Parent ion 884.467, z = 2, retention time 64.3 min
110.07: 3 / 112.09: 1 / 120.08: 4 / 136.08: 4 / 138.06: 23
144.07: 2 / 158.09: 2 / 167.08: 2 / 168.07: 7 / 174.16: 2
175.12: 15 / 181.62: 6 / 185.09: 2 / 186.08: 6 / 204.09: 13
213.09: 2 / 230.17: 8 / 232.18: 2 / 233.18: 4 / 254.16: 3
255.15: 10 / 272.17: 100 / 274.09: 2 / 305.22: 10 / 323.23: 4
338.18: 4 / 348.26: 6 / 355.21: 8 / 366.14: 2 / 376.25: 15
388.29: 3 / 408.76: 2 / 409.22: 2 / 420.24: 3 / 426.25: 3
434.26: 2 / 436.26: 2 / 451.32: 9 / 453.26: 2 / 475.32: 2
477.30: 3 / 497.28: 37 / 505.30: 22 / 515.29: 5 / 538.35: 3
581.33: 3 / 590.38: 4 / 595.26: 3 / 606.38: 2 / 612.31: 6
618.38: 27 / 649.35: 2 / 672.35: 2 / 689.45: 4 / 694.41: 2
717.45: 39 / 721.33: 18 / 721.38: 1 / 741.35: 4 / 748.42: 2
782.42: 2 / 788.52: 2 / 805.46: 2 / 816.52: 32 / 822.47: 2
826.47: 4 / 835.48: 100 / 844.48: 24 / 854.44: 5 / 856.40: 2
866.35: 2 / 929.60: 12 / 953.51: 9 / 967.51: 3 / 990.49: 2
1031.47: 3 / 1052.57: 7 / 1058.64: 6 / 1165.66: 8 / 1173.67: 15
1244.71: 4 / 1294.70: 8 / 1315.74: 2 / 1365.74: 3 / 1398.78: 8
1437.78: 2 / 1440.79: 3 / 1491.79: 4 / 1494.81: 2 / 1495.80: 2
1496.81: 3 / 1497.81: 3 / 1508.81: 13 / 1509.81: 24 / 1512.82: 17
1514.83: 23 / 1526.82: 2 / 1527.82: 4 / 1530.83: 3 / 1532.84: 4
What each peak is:
175.12 → y1
272.17 → y2
595.26 → y5
376.25 → b1
505.30 → b2
618.38 → b3
717.45 → b4
816.52 → b5
929.60 → b6
1058.64 → b7
1173.67 → b8
1244.71 → b9
1315.74 → b10
158.09 → y1-NH3
254.16 → y2-H2O
255.15 → y2-NH3
355.21 → y3-H3PO4
426.25 → y4-H3PO4
497.28 → y5-H3PO4
612.31 → y6-H3PO4
741.35 → y7-H3PO4
854.44 → y8-H3PO4
953.51 → y9-H3PO4
1052.57 → y10-H3PO4
1165.66 → y11-H3PO4
1294.70 → y12-H3PO4
1398.78 → b11-H3PO4
348.26 → a1
477.30 → a2
590.38 → a3
689.45 → a4
788.52 → a5
835.48 → p-H3PO4(2+)
112.09 → imm. R-NH3
305.22 → whole tag
Possible peptides:
1. [TMTpro]-AELVVIEDAAT[Phospho]PR (prob. 99%)
Molecular formula: C68[13C]7H128N17[15N]2O27P
Explained intensity: 62%
Bond coverage: 12 of 12
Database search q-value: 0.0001
Source protein: Paralemmin-1 (Palm, Q9Z0P4)
Residues: 325-337
Measured neutral mass: 1766.919 Da

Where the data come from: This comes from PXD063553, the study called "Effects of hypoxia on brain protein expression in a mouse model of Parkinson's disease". Sampled organism(s): Mus musculus. Proteolytic enzyme: trypsin. The fragments were produced by HCD.